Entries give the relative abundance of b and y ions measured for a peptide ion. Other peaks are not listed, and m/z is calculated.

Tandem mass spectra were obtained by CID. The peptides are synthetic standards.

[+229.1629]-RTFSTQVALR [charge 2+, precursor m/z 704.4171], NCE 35
288.203 3 y2
344.211 40 y6(2+)
359.240 6 y3
386.271 26 b1
387.727 3 y7(2+)
411.737 1 b5(2+)
458.309 10 y4
475.766 27 b6(2+)
487.319 5 b2
511.785 14 y9(2+)
525.301 45 b7(2+)
560.819 100 b8(2+)
586.367 8 y5
617.361 80 b9(2+)
634.387 6 b3
687.415 28 y6
721.419 3 b4
774.447 8 y7
822.467 3 b5
921.515 27 y8
950.526 12 b6
1022.563 80 y9
1049.594 18 b7
1120.631 23 b8
1233.715 67 b9

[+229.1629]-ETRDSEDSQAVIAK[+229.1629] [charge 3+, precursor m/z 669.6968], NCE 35
308.684 1 b3(2+)
330.236 2 y4(2+)
359.213 3 b1
366.198 12 b4(2+)
376.276 12 y1
447.313 35 y2
460.260 3 b2
473.300 1 y7(2+)
474.235 5 b6(2+)
531.749 100 b7(2+)
560.397 37 y3
575.265 6 b8(2+)
616.362 10 b3
638.851 2 y10(2+)
639.294 31 b9(2+)
659.465 17 y4
674.813 24 b10(2+)
724.347 62 b11(2+)
730.502 8 y5
731.389 4 b4
780.889 35 b12(2+)
816.407 10 b13(2+)
824.939 6 y13(2+)
858.561 2 y6
945.593 28 y7
947.463 2 b6
1060.620 1 y8
1062.490 2 b7
1276.695 3 y10
1277.581 3 b9
1348.618 2 b10
1447.686 1 b11

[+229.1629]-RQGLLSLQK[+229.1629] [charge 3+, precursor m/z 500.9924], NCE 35
188.642 2 y1(2+)
193.639 2 b1(2+)
252.671 7 y2(2+)
257.669 5 b2(2+)
286.179 12 b3(2+)
309.213 7 y3(2+)
342.721 26 b4(2+)
376.276 100 y1
386.271 16 b1
399.263 28 b5(2+)
442.779 60 b6(2+)
465.813 2 y6(2+)
504.334 12 y2
514.330 2 b2
563.351 63 b8(2+)
571.351 5 b3
617.418 40 y3
684.435 14 b4
704.450 51 y4
797.519 12 b5
817.534 9 y5
884.552 9 b6
987.640 2 y7
997.636 5 b7

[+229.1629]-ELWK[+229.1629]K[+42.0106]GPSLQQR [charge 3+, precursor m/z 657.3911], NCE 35
303.178 3 y2
359.213 41 b1
364.706 1 y6(2+)
431.236 6 y3
472.297 32 b2
478.270 2 y8(2+)
508.321 33 b4(2+)
544.320 9 y4
593.373 57 b5(2+)
621.884 100 b6(2+)
631.352 12 y5
658.376 2 b3
670.411 7 b7(2+)
713.927 24 b8(2+)
728.405 42 y6
749.938 72 y10(2+)
770.469 43 b9(2+)
785.426 65 y7
806.480 100 y11(2+)
834.498 73 b10(2+)
898.527 90 b11(2+)
955.532 28 y8
1015.634 4 b4
1185.740 3 b5
1242.761 2 b6
1312.790 2 y9

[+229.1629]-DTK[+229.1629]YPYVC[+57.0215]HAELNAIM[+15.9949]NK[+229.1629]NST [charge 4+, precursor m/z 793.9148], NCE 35
345.197 3 b1
402.255 1 b3(2+)
470.242 1 y6(2+)
483.787 3 b4(2+)
526.784 1 y7(2+)
532.313 1 b5(2+)
541.618 5 b9(3+)
565.297 6 b10(3+)
608.311 29 b11(3+)
613.845 2 b6(2+)
616.636 1 y14(3+)
619.324 2 y9(2+)
646.006 19 b12(3+)
663.379 3 b7(2+)
675.866 2 y10(2+)
678.398 7 y4
684.020 44 b13(3+)
707.700 100 b14(3+)
736.364 6 y17(3+)
740.387 2 y11(2+)
743.394 10 b8(2+)
745.394 17 b15(3+)
775.906 4 y12(2+)
811.924 6 b9(2+)
832.420 6 b17(3+)
847.442 4 b10(2+)
911.964 5 b11(2+)
939.477 14 y6
943.487 1 y20(3+)
951.506 6 b18(3+)
968.506 5 b12(2+)
989.521 2 b19(3+)
1025.527 7 b13(2+)
1052.561 6 y7
1061.046 10 b14(2+)
1104.043 1 y17(2+)
1117.588 7 b15(2+)
1123.598 2 y8
1237.641 2 y9

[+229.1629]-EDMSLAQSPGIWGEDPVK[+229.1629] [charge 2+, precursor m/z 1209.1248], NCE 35
359.213 2 b1
376.276 14 y1
474.240 17 b2
475.344 5 y2
572.397 100 y3
605.280 7 b3
663.866 3 y10(2+)
687.424 7 y4
692.312 13 b4
805.396 19 b5
816.466 2 y5
873.488 14 y6
876.433 26 b6
1004.492 41 b7
1030.022 2 y17(2+)
1059.567 22 y7
1091.524 43 b8
1172.651 3 y8
1229.673 5 y9
1245.598 5 b10
1326.725 47 y10
1358.682 18 b11
1413.758 23 y11
1541.816 5 y12
1544.762 10 b12
1601.783 2 b13
1612.853 9 y13
1725.937 2 y14
1730.826 6 b14
1812.969 3 y15
1845.853 50 b15
1944.010 5 y16

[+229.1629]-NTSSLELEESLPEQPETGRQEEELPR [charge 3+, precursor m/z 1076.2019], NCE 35
344.213 13 b1
385.256 33 y3
386.695 7 y6(2+)
445.261 10 b2
514.298 42 y4
528.775 3 y8(2+)
532.293 11 b3
557.286 5 y9(2+)
607.810 57 y10(2+)
619.325 22 b4
643.341 38 y5
672.331 7 y11(2+)
720.857 48 y12(2+)
732.409 29 b5
772.384 9 y6
784.887 86 y13(2+)
849.408 1 y14(2+)
861.452 87 b6
897.935 94 y15(2+)
900.442 16 y7
954.477 26 y16(2+)
974.536 45 b7
997.993 100 y17(2+)
1056.543 28 y8
1062.514 27 y18(2+)
1103.578 36 b8
1113.565 3 y9
1127.035 18 y19(2+)
1164.082 13 b19(2+)
1183.577 22 y20(2+)
1214.612 8 y10
1228.111 10 b20(2+)
1232.621 33 b9
1248.098 26 y21(2+)
1292.632 45 b21(2+)
1304.641 27 y22(2+)
1319.653 26 b10
1343.655 6 y11
1348.156 31 y23(2+)
1357.154 59 b22(2+)
1391.672 46 y24(2+)
1421.675 98 b23(2+)
1432.737 37 b11
1440.708 2 y12
1442.196 43 y25(2+)
1478.217 24 b24(2+)
1526.743 42 b25(2+)
1529.790 3 b12
1568.766 2 y13
1658.832 29 b13
1786.891 10 b14
1794.862 3 y15